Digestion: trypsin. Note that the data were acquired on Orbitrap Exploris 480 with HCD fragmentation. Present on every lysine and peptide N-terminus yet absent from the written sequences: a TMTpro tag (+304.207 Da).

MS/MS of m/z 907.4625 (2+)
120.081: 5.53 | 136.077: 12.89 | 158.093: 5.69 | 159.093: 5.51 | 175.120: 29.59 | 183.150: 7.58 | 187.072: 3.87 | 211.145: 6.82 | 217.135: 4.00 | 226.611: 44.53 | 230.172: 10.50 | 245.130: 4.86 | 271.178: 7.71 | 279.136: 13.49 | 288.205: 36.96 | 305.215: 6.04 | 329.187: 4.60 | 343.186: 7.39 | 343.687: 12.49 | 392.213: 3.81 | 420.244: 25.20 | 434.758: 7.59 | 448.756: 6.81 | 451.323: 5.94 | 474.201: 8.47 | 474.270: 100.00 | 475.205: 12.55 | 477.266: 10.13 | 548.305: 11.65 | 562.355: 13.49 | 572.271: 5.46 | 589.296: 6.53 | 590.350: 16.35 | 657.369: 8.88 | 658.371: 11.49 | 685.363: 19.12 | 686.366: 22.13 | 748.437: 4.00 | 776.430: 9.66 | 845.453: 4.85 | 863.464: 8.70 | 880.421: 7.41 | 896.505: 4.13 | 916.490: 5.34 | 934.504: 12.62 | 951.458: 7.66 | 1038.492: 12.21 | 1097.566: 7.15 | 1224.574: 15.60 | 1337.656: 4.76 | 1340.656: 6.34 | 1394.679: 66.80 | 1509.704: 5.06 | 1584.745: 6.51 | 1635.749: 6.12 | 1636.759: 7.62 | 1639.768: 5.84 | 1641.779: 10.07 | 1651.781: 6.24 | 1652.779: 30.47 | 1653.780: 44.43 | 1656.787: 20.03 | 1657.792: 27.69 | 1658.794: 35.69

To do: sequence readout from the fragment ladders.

Taking the precursor at m/z 907.4625 with its charge of 2+, we get a neutral mass of 1812.910 Da.

y ladder, starting at 19.018 for water plus a proton, read from the C-terminus:
y1 175.120: +156.102 = R
y2 288.205: +113.085 = L/I
y? 474.270: +186.065 = a gap that may be W, or A + D, or E + G (this step gives no order)
y? 589.296: +115.026 = D
y? 880.421: +291.125 = a gap that may be Q + Y (this step gives no order)
y? 951.458: +71.037 = A
y? 1038.492: +87.034 = S
y? 1224.574: +186.082 = W
y? 1337.656: +113.082 = L/I
y? 1394.679: +57.023 = G
The gap from the last y ion to the whole peptide (MH+) is 419.24, which corresponds to D with the terminal +304.21

Here is the b series, read from the N-terminus and starting from a proton (1.007):
b1 420.244: +419.237 = D with the terminal +304.21
b2 477.266: +57.022 = G
b3 590.350: +113.084 = L/I
b4 776.430: +186.080 = W
b5 863.464: +87.034 = S
b6 934.504: +71.040 = A
b7 1097.566: +163.062 = Y
b9 1340.656: +243.090 = a gap that may be D + Q, or E + N, or G + W (this step gives no order)

Between the cleavages of b 1097.566 and y 589.296, by the precursor mass: 128.06 = Q

Partial sequence: DGLWSAYQD[186.065 Da]LR. I and L are not distinguished.

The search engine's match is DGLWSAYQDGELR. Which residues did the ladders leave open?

Gap 186.065 -> GE (186.064)
Calculated mass 1812.897 Da; observed 1812.910 Da.

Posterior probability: 0.99
Peak assignments:
- immonium Y, 136.077
- y1-NH3, 158.093
- immonium W, 159.093
- y1, 175.120
- int GE, 187.072
- y2-NH3, 271.178
- y2, 288.205
- intact tag, 305.215
- b1, 420.244
- y4, 474.270
- b2, 477.266
- a3, 562.355
- y5-NH3, 572.271
- y5, 589.296
- b3, 590.350
- a4, 748.437
- b4, 776.430
- b5-H2O, 845.453
- b5, 863.464
- y7, 880.421
- b6-H2O, 916.490
- b6, 934.504
- y8, 951.458
- y9, 1038.492
- b7, 1097.566
- y10, 1224.574
- y11, 1337.656
- b9, 1340.656
- y12, 1394.679
- b11-NH3, 1509.704